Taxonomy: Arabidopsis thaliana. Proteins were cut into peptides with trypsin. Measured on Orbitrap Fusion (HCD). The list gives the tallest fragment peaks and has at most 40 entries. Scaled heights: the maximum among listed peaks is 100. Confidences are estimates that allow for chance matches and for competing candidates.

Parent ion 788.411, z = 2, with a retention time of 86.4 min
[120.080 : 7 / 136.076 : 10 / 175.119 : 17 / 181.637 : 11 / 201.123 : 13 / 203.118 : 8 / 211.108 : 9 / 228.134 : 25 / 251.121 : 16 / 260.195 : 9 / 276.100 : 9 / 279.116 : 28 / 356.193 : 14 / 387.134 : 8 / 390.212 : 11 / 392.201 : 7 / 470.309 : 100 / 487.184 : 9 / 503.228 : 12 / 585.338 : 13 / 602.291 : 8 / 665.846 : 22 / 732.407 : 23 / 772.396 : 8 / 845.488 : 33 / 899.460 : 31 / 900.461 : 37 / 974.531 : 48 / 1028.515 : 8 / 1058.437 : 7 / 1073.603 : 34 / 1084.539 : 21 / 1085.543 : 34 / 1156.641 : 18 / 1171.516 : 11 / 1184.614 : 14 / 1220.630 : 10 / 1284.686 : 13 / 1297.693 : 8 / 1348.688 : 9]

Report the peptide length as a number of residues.
13 residues in total.

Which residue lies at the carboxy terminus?
R, arginine.

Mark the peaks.
mz,ion
175.119,y1
470.309,y4
585.338,y5
732.407,y6
845.488,y7
974.531,y8
1073.603,y9
1220.630,y10
1348.688,y11
228.134,b2
356.193,b3
503.228,b4
602.291,b5
1156.641,y10-CH4SO
665.846,y11-H2O^2
211.108,b2-NH3
276.100,internal QM(ox)
120.080,immonium F

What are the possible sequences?
VQQM(ox)VELFDPVVR
Posterior probability: 99%

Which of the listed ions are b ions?
b2, b3, b4 and b5.

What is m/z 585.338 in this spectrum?
m/z 585.338 represents y5, namely the last 5 residues (DPVVR), charge 1+.

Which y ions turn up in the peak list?
y1, y4, y5, y6, y7, y8, y9, y10 and y11.